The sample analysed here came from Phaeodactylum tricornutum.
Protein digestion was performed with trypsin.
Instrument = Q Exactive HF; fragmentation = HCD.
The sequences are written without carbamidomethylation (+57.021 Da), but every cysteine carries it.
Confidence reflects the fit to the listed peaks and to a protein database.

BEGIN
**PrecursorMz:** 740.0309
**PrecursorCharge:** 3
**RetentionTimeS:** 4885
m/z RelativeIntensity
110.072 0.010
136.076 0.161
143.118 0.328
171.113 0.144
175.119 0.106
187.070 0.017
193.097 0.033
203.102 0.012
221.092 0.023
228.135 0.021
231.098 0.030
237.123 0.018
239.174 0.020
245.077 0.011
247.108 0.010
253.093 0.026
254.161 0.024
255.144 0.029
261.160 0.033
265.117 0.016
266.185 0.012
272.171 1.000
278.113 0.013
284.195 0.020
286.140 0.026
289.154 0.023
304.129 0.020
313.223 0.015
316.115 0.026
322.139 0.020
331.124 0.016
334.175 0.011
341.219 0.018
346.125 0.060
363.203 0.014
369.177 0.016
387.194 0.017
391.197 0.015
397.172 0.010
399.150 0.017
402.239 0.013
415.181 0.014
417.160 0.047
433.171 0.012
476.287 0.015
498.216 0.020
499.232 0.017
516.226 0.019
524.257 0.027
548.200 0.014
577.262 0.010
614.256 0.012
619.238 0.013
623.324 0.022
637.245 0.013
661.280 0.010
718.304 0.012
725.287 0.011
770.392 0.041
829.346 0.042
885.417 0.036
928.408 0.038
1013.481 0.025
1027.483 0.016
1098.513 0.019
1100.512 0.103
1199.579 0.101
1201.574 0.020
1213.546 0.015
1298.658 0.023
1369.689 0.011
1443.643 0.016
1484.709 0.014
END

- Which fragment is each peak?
  272.171 -> y_2 | 143.118 -> a_2 | 136.076 -> Y immonium | 171.113 -> b_2 | 175.119 -> y_1 | 1100.512 -> y_9 | 1199.579 -> y_10 | 346.125 -> TED internal | 417.160 -> TEDA internal | 770.392 -> y_6 | 885.417 -> y_7 | 193.097 -> GY-CO internal | 231.098 -> TE internal | 255.144 -> y_2-NH3 | 524.257 -> y_4 | 316.115 -> EDA internal | 253.093 -> HD internal | 286.140 -> DAV internal | 1013.481 -> y_8 | 254.161 -> y_2-H2O | 1298.658 -> y_11 | 221.092 -> GY internal | 623.324 -> y_5 | 284.195 -> b_3 | 322.139 -> GYT internal | 304.129 -> GYT-H2O internal | 341.219 -> b_4 | 237.123 -> YT-CO internal | 187.070 -> DA internal | 387.194 -> y_3 | 499.232 -> DFVH internal | 331.124 -> SQD internal | 265.117 -> YT internal | 313.223 -> a_4 | 415.181 -> EDAV internal | 1484.709 -> y_13 | 203.102 -> TE-CO internal | 266.185 -> b_3-H2O | 245.077 -> ED internal | 334.175 -> LGY internal | 1369.689 -> y_12 | 110.072 -> H immonium | 247.108 -> YT-H2O internal

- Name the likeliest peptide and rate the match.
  {"GILGYTEDAVVSQDFVHDPR": 0.99}

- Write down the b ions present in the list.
  b2, b3 and b4.

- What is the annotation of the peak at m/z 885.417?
  mz=885.417; ion=y_7; description=the last 7 residues (DFVHDPR), charge 1+